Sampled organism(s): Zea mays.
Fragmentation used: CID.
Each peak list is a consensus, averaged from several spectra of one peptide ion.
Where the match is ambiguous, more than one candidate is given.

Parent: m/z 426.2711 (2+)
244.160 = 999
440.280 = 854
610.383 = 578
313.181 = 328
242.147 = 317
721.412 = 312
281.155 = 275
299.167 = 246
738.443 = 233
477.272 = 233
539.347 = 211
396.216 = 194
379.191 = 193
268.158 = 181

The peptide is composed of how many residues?
Residue count: 8.

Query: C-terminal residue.
K = lysine.

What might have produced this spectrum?
LQAVPVPK
Estimated confidence: 99%
Not ruled out: none in contention

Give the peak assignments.
244.160 = y2 | 440.280 = y4 | 539.347 = y5 | 610.383 = y6 | 738.443 = y7 | 242.147 = b2 | 313.181 = b3 | 721.412 = y7-NH3 | 268.158 = AVP internal | 299.167 = QAV internal | 396.216 = QAVP internal

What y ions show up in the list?
y2, y4, y5, y6 and y7.

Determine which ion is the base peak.
m/z 244.160 is identified as y2, representing the last 2 residues (PK), charge 1+.

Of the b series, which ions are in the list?
b2 and b3.